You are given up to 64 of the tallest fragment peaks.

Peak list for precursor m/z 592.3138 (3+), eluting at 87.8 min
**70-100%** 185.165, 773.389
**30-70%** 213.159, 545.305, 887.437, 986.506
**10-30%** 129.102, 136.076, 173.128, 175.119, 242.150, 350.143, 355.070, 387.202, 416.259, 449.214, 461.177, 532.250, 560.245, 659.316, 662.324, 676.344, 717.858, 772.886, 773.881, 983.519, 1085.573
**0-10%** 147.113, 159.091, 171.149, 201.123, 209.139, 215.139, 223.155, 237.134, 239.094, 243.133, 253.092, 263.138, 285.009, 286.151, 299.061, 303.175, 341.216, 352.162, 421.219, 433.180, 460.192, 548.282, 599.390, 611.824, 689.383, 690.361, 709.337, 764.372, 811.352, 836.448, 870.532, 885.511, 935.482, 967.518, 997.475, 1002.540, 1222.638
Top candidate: VIQPDHVVNPMEIQR - high
Modified residues: none | Chemical formula: C77H127N23O23S | Calculated mass: 1773.9196 Da | Precursor error: -0.0 ppm | Share of listed intensity explained: 68% | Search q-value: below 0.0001 | Measured neutral mass: 1773.920 Da
Interpreted peaks: 175.12 y1+; 185.17 a2+; 209.14 HV-CO internal; 213.16 b2+; 215.14 EI-CO internal; 237.13 HV internal; 242.15 IQ internal; 243.13 EI internal; 253.09 DH internal; 286.15 y2-NH3+; 303.18 y2+; 341.22 b3+; 350.14 PDH internal; 352.16 DHV internal; 387.20 y6++; 416.26 y3+; 449.21 PDHV internal; 545.31 y4+; 548.28 PDHVV internal; 611.82 y10++; 659.32 y5-NH3+; 662.32 PDHVVN internal; 676.34 y5+; 690.36 b6+; 709.34 y12-NH3++; 717.86 y12++; 772.89 y13-H2O++; 773.39 y6+; 887.44 y7+; 986.51 y8+; 1002.54 b9+; 1085.57 y9+; 1222.64 y10+

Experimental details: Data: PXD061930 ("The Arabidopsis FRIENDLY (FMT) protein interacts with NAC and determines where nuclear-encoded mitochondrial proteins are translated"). Source organism: Arabidopsis thaliana. Recorded for this sample: material: seedlings; time: 8 days growth, 6 h biotin labelling; medium: liquid medium; extract: streptavidin-purified biotinylated proteins, on-bead trypsin digest. Peptides were generated by digestion with trypsin. Recorded on Q Exactive Plus.